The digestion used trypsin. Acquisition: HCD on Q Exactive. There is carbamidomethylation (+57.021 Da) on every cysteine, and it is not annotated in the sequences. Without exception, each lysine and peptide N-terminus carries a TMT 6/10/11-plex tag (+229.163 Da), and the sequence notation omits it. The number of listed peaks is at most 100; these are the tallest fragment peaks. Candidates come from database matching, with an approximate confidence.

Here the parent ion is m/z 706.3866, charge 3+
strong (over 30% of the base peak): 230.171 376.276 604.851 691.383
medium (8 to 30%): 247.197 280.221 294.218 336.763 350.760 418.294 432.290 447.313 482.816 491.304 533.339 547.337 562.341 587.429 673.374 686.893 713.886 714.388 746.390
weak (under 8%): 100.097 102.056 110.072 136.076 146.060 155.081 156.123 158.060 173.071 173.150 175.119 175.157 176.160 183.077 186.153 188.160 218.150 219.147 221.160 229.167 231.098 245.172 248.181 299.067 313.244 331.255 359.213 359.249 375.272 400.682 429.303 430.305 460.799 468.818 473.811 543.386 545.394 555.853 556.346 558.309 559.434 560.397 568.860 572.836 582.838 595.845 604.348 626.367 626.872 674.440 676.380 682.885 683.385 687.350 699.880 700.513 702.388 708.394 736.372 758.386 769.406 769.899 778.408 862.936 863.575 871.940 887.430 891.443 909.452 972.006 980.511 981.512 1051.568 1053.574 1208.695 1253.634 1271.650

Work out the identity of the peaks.
  376.276 y1+
  491.304 y2+
  562.341 y3+
  691.383 y4+
  909.452 y5+
  587.429 b1+
  294.218 b1++
  700.513 b2+
  350.760 b2++
  863.575 b3+
  432.290 b3++
  482.816 b4++
  547.337 b5++
  1208.695 b6+
  604.851 b6++
  713.886 b7++
  778.408 b8++
  359.249 y1-NH3+
  673.374 y4-H2O+
  891.443 y5-H2O+
  473.811 b4-H2O++
  595.845 b6-H2O++
  769.406 b8-H2O++
  769.899 b8-NH3++
  559.434 a1+
  231.098 int. TE
  102.056 immonium E
  136.076 immonium Y
  230.171 cleaved tag
  714.388 b7++ 13C

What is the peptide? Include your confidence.
KLYTEDW(+31.99)EADK, good

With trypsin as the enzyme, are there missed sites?
1, namely after K1.

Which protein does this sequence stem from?
Nebulin (Neb, A0A571BF58), residues 200 to 210 (not unique: other genes encoding it, 1).